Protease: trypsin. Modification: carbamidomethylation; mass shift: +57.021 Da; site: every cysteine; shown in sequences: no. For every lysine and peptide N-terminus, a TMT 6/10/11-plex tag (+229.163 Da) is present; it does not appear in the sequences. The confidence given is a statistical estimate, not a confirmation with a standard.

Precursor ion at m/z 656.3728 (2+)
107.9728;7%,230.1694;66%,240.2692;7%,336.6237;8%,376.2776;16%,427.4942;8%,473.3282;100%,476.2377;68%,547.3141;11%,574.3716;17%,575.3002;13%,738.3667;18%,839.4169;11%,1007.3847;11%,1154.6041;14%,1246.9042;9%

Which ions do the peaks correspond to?
- intact tag, 230.1694
- y1, 376.2776
- y2, 473.3282
- b2, 476.2377
- a3, 547.3141
- y3, 574.3716
- b3, 575.3002
- b4, 738.3667
- b5, 839.4169

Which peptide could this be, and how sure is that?
MDVYTPK
Probability: 99%

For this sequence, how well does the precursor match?
Since the calculated m/z is 656.3728, the error works out to 0.0 ppm.

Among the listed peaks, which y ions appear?
y1, y2 and y3.

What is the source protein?
Casein kinase II subunit beta (CSNK2B, P67870), residues 141 to 147.

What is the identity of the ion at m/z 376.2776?
The m/z 376.2776 peak is y1, meaning the last residue (K), charge 1+.